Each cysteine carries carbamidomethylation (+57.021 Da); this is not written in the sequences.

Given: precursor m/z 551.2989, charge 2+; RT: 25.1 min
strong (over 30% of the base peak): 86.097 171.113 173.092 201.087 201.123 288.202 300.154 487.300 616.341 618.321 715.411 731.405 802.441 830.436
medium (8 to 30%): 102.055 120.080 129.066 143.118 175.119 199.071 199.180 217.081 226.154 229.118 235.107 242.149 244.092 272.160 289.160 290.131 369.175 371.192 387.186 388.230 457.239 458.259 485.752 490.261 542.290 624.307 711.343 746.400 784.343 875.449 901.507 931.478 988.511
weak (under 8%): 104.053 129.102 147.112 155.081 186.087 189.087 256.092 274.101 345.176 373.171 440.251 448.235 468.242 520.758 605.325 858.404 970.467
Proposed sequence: LGTDVEVVNR
Confidence: near certain
Mods: none
Molecular formula: C46H80N14O17
Monoisotopic mass: 1100.5826 Da
Bond coverage: 9 of 9
From protein: NAD(+) kinase (PSYICH_LOCUS14739, A0A9P0DDV8)
Organism: Psylliodes chrysocephalus
Precursor neutral mass: 1100.583 Da
Residues the ladder does not order: none
Assignments: y5 at 616.341 | imm L/I at 86.097 | y6 at 715.411 | b2 at 171.113 | y4 at 487.300 | y7 at 830.436 | y3 at 388.230 | y9 at 988.511 | y9-H2O++ at 485.752 | precursor-H2O++ at 542.290 | y1 at 175.119 | b4 at 387.186 | a2 at 143.118 | y2 at 289.160 | b3 at 272.160 | y8 at 931.478 | y8-H2O++ at 457.239 | imm E at 102.055 | b4-H2O at 369.175 | int(GTDV) at 373.171 | b5-H2O at 468.242 | int(GTD-H2O) at 256.092 | int(GTD) at 274.101

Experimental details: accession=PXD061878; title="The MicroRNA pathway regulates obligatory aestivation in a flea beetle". The sample comes from Psylliodes chrysocephalus. Conditions of this sample: material: whole body, adult females (pool of 4). The enzyme used for digestion was trypsin. Precursors were fragmented using HCD; instrument: Q Exactive.